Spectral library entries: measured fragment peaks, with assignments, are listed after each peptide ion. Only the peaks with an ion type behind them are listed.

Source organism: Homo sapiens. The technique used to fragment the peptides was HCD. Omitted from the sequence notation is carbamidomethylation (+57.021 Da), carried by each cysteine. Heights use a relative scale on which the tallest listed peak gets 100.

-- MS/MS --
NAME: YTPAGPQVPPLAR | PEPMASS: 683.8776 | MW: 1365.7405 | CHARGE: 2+
1) 136.075 <13> Y immonium
2) 141.102 <11> int PA-CO
3) 158.092 <4> y(1)-NH3
4) 169.097 <12> int PA
5) 175.119 <12> y(1)
6) 226.118 <22> int PQ
7) 237.123 <15> a(2)
8) 247.110 <12> b(2)-H2O
9) 265.117 <6> b(2)
10) 283.139 <6> int GPQ
11) 325.186 <8> int PQV
12) 382.207 <5> int GPQV
13) 439.265 <10> y(8)²⁺
14) 451.229 <8> int PAGPQ
15) 536.318 <8> y(5)-NH3
16) 550.296 <12> int PAGPQV
17) 551.819 <23> y(11)²⁺
18) 553.344 <100> y(5)
19) 652.412 <17> y(6)
20) 780.471 <5> y(7)
21) 877.523 <31> y(8)
22) 934.542 <42> y(9)
23) 1005.584 <19> y(10)
24) 1102.634 <31> y(11)
P(correct): 99%

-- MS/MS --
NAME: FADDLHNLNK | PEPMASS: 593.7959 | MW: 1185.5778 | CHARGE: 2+
1) 110.072 <18> H immonium
2) 120.081 <100> F immonium
3) 129.102 <25> y(1)-H2O
4) 130.086 <9> y(1)-NH3
5) 147.113 <9> y(1)
6) 191.118 <44> a(2)
7) 200.140 <14> int NL-CO
8) 219.113 <16> b(2)
9) 228.135 <6> int NL
10) 251.150 <8> int LH
11) 252.110 <10> int HN
12) 261.156 <14> y(2)
13) 302.099 <7> int ADD
14) 334.139 <5> b(3)
15) 365.192 <8> int LHN
16) 369.716 <3> y(6)²⁺
17) 374.240 <6> y(3)
18) 449.164 <4> b(4)
19) 471.256 <4> y(4)-NH3
20) 480.219 <7> int DLHN
21) 488.287 <16> y(4)
22) 608.321 <6> y(5)-NH3
23) 625.345 <17> y(5)
24) 738.420 <10> y(6)
25) 853.460 <5> y(7)
26) 951.463 <3> y(8)-NH3
27) 968.483 <10> y(8)
P(correct): 99%